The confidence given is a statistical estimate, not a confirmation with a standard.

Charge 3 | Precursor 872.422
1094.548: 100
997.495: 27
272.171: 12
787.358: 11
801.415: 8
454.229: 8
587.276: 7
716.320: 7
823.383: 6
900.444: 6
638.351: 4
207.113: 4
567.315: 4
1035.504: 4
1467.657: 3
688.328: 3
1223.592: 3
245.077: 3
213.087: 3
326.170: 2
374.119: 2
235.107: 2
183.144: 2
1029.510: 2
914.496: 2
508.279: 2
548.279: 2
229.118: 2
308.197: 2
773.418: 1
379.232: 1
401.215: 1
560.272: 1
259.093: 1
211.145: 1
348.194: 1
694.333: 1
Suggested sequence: AYPDLQIAYLDEEPPLAEGEEPR
Confidence in the match: 99%
Other possibilities: none found
Calculated monoisotopic mass: 2614.2439 Da | Bond coverage: 14 of 22 | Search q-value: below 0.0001 | Protein match: 1,3-beta-glucan synthase (SMACR_05918, A0A8S9A113) | Precursor neutral mass: 2614.244 Da
What each peak is:
207.113  a2
211.145  PL internal
213.087  PD internal
229.118  DL internal
235.107  b2
245.077  DE internal
259.093  EE internal
272.171  y2
308.197  PPL internal
326.170  PDL internal
348.194  IAY internal
374.119  DEE internal
379.232  PPLA internal
401.215  y3
454.229  PDLQ internal
508.279  PPLAE internal
560.272  b5
567.315  PDLQI internal
587.276  y5
638.351  PDLQIA internal
688.328  b6
716.320  y6
773.418  a7
787.358  y7
801.415  b7
900.444  y8
997.495  y9
1094.548  y10
1223.592  y11
1467.657  y13

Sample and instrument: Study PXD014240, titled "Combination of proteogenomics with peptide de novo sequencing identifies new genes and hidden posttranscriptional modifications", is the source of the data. Source species: Sordaria macrospora. Recorded for this sample: strain: R19027 (wild type); genotype: wild type; genome: PRJNA391581; material: mycelium; time: 7 days; medium: BMM liquid medium; method: trypsin digestion, pH 8. The enzyme used for digestion was trypsin.